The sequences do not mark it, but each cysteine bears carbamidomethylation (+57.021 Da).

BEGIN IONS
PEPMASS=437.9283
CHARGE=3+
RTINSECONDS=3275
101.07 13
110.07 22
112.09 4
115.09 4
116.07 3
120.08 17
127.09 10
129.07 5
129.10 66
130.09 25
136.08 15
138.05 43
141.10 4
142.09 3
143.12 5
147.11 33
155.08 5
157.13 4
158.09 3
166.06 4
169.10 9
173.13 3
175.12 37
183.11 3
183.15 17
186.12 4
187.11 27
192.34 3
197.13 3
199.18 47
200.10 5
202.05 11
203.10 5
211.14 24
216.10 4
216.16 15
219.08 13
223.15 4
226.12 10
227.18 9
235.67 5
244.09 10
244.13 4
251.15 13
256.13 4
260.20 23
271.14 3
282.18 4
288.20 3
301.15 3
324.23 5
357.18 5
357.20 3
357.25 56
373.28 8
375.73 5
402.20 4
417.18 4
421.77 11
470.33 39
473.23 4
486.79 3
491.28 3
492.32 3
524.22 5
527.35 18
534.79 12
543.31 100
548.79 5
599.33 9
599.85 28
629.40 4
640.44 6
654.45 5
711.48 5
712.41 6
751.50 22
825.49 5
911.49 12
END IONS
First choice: TTAQAQALGIPLK, 90%
Theoretical neutral mass: 1310.7558 Da
Precursor error: +5.5 ppm
Bond coverage: 10 of 12
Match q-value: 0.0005
Protein match: Ribose-5-phosphate isomerase A (rpiA, Q8DTT9)
Protein positions: 57-69
Taxon: Streptococcus mutans
Observed mass: 1310.763 Da
Order not fixed by the main ion series: A3-Q4
Fragment matches: 147.11 = y1 | 260.20 = y2 | 357.25 = y3 | 470.33 = y4 | 235.67 = y4++ | 527.35 = y5 | 640.44 = y6 | 711.48 = y7 | 203.10 = b2 | 402.20 = b4 | 473.23 = b5 | 129.10 = y1-H2O | 130.09 = y1-NH3 | 256.13 = b3-H2O | 271.14 = int(AQA) | 301.15 = int(TAQ) | 324.23 = int(IPL) | 101.07 = immonium Q

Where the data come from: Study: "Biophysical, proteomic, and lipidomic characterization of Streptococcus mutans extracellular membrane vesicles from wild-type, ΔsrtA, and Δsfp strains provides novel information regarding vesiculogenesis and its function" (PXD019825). Sample species: Streptococcus mutans serotype C. The sample: material: cytoplasmic membrane; medium: Terleckyj defined medium; genotype: srtA deletion. Protein digestion was performed with trypsin. Data acquired on Q Exactive HF.